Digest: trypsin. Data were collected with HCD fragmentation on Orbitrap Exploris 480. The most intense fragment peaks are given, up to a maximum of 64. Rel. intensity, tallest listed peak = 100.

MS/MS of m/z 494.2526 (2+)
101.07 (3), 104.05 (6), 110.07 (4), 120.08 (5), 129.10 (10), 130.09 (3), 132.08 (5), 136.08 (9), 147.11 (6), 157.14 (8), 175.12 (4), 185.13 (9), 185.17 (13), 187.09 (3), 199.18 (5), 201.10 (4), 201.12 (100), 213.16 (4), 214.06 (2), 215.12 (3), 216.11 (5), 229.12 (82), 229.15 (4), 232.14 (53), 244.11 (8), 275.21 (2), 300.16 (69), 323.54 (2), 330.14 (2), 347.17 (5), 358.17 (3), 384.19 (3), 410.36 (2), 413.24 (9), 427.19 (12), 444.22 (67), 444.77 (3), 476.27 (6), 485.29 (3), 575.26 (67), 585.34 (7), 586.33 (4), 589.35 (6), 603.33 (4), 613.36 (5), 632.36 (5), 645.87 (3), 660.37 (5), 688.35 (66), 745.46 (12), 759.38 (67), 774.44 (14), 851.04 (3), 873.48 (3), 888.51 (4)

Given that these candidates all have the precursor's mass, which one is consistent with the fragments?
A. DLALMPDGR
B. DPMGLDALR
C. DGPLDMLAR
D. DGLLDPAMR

A (DLALMPDGR).

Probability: 99%
Marked peaks:
- 104.05: imm(M)
- 157.14: int LA-CO
- 175.12: y1
- 185.13: int LA
- 201.12: a2
- 215.12: y2-NH3
- 229.12: b2
- 232.14: y2
- 300.16: b3
- 330.14: y3-NH3
- 347.17: y3
- 413.24: b4
- 427.19: y4-NH3
- 444.22: y4
- 575.26: y5
- 688.35: y6
- 759.38: y7